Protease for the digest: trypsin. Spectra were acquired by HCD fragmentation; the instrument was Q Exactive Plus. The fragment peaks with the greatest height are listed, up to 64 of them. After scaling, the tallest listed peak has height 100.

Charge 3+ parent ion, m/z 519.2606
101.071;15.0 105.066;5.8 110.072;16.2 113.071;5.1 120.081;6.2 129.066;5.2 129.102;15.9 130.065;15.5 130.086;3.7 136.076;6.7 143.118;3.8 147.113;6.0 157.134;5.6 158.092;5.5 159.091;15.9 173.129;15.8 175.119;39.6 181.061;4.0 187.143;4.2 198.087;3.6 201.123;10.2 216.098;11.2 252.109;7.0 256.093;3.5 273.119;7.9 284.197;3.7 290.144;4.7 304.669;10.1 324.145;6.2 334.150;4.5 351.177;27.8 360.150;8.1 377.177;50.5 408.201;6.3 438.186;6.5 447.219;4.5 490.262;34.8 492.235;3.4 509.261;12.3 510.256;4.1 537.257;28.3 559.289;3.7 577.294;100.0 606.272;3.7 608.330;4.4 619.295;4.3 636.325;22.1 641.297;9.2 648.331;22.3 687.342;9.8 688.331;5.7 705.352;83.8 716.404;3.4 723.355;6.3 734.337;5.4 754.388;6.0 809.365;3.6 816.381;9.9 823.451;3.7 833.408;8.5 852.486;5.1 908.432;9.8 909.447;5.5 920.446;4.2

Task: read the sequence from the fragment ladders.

Since the precursor at m/z 519.2606 has charge 3+, its neutral mass is 1554.760 Da.

y fragments, read from the C-terminus, starting with one water and one proton (19.018):
y1 175.119: +156.101 = R
y2 290.144: +115.025 = D
y3 377.177: +87.033 = S
y4 490.262: +113.085 = L/I
y5 577.294: +87.032 = S
y6 648.331: +71.037 = A
y7 705.352: +57.021 = G
y8 833.408: +128.056 = Q
y9 920.446: +87.038 = S
Last y ion to MH+: 635.32 = a gap (residues unknown)

b-ion ladder, read starting at the N-terminus, from a single proton (1.007):
b 351.177: +350.170 = a gap (residues unknown)
b 537.257: +186.080 = W
b 636.325: +99.068 = V
b 723.355: +87.030 = S
b 908.432: +185.077 = a gap that may be A + N, or G + Q (this step gives no order)

From these steps alone: [gap 350.170]WVSQGASLSDR. L is written for L/I.

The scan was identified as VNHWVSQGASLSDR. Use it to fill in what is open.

The gap of 350.170 is VNH, calculated 350.170.
Its calculated mass is 1554.754 Da, and the precursor gives 1554.760.

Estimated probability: 99%
Labelled peaks:
m/z 101.071: Imm-Q
m/z 110.072: Imm-H
m/z 129.066: int(GA)
m/z 158.092: y1-NH3+
m/z 159.091: Imm-W
m/z 173.129: int(SL-CO)
m/z 175.119: y1+
m/z 198.087: int(SQ-H2O)
m/z 201.123: int(SL)
m/z 216.098: int(SQ)
m/z 252.109: int(NH)
m/z 273.119: y2-NH3+
m/z 290.144: y2+
m/z 324.145: int(HW)
m/z 334.150: b3-NH3+
m/z 351.177: b3+
m/z 360.150: y3-NH3+
m/z 377.177: y3+
m/z 408.201: y8-H2O++
m/z 438.186: int(NHW)
m/z 490.262: y4+
m/z 509.261: a4+
m/z 510.256: y10++
m/z 537.257: b4+
m/z 559.289: y5-H2O+
m/z 577.294: y5+
m/z 608.330: a5+
m/z 619.295: b5-NH3+
m/z 636.325: b5+
m/z 648.331: y6+
m/z 687.342: y7-H2O+
m/z 688.331: y7-NH3+
m/z 705.352: y7+
m/z 723.355: b6+
m/z 816.381: y8-NH3+
m/z 833.408: y8+
m/z 908.432: b8+
m/z 920.446: y9+